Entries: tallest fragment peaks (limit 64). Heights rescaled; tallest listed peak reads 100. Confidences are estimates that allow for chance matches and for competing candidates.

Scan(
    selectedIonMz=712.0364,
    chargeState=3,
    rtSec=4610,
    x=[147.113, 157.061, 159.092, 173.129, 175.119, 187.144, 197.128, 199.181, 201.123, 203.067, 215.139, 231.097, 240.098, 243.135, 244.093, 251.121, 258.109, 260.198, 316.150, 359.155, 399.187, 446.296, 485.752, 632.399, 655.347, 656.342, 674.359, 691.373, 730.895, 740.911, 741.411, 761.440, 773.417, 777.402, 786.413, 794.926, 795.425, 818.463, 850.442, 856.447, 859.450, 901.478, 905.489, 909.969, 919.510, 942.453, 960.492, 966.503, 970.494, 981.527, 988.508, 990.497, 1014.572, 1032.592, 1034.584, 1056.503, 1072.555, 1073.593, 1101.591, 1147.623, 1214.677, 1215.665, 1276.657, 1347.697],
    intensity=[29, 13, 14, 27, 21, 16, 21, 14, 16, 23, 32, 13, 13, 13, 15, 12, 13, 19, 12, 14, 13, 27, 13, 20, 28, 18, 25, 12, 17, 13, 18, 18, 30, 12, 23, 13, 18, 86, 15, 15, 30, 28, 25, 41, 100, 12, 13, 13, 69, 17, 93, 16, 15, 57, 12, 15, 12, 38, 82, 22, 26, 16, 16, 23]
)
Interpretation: SDLTEQIAEGGKHIHELEK - 90%
Formula: C91H148N26O33 | Matched intensity: 30% | Cleavages seen: 11 of 18 | Termini: one end was not made by the enzyme
Fragment ions:
y1	147.113
y5	655.347
y7	905.489
y10	1147.623
y11	1276.657
y12	1347.697
y12(2+)	674.359
y13(2+)	730.895
y14(2+)	794.926
y15(2+)	859.450
y16(2+)	909.969
y17(2+)	966.503
b2	203.067
b3	316.150
y9-NH3	1073.593
y14-NH3(2+)	786.413
y15-H2O(2+)	850.442
b4-H2O	399.187
internal AEG-H2O	240.098
internal EGG	244.093
internal AEG	258.109
internal TEQ	359.155
y14(2+) iso1	795.425

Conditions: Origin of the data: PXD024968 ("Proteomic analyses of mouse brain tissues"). Sample organism: Mus musculus. Enzyme: trypsin. Fragmentation: HCD; instrument: Q Exactive HF.